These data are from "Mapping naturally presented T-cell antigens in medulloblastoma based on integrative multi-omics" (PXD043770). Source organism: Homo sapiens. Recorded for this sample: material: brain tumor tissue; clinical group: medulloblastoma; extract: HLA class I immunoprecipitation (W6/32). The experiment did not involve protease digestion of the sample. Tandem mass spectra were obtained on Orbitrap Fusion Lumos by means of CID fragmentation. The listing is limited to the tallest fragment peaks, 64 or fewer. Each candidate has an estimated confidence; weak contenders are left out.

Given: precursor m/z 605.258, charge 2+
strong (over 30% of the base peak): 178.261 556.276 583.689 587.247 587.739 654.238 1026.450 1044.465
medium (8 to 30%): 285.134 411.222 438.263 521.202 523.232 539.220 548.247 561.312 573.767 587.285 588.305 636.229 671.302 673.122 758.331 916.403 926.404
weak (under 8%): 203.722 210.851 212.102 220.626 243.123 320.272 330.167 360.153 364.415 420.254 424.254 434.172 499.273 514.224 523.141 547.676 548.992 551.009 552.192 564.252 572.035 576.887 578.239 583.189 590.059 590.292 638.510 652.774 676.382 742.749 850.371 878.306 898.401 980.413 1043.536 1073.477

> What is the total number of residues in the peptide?
11 residues.

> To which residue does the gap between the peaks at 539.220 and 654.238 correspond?
The gap is 115.018, which matches aspartate (D), residue mass 115.027.

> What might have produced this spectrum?
FPDPVDSGTQM[Oxidation]
Conf.: 0.98

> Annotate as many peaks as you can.
b3 at 360.15 | y4-H2O at 434.17 | y5-H2O at 521.20 | y5 at 539.22 | b5 at 556.28 | y6-H2O at 636.23 | y6 at 654.24 | b6 at 671.30 | b7 at 758.33 | y8 at 850.37 | b9-H2O at 898.40 | b9 at 916.40 | b10-H2O at 1026.45 | b10 at 1044.47

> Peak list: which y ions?
y5, y6 and y8.